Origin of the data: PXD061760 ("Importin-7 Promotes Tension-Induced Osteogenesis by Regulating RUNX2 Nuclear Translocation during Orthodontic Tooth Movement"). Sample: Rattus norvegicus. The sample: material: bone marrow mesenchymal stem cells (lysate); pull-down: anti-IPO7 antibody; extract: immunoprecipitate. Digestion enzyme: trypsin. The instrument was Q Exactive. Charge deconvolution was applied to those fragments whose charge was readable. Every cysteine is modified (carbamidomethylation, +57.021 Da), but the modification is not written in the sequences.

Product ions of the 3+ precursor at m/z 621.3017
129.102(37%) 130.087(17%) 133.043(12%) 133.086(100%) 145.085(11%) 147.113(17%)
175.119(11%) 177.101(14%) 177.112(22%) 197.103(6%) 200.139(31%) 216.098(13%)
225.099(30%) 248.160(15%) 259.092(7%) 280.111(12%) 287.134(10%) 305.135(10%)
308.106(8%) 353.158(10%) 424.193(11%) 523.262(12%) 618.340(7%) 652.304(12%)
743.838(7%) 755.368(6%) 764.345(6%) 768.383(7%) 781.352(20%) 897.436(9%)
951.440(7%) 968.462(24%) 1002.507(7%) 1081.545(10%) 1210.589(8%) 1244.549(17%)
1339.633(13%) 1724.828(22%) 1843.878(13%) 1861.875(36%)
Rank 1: HSQAVEELAEQLEQTK + a sodium ion in place of a proton (+21.982 Da) (site open) (fairly confident, 90%)
Organism: Rattus norvegicus
Annotated peaks: y1 +K 147.113; y2 +T 248.160; y5 +LEQ 618.340; y7 +E[+21.9819]Q 897.436; y8 +A 968.462; y9 +L 1081.545; y10 +E 1210.589; y11 +E 1339.633; y13++ +AV 755.368; y15 +SQ 1724.828; b2 +HS 225.099; b3 +Q 353.158; b4 +A 424.193; b5 +V 523.262; b6 +E 652.304; b7 +E 781.352; b11 1244.549; b13++ +LE 743.838; y1-H2O 129.102; y1-NH3 130.087; y8-NH3 951.440; a2 197.103; p 1861.875; int SQ 216.098; int EE 259.092; int SQA 287.134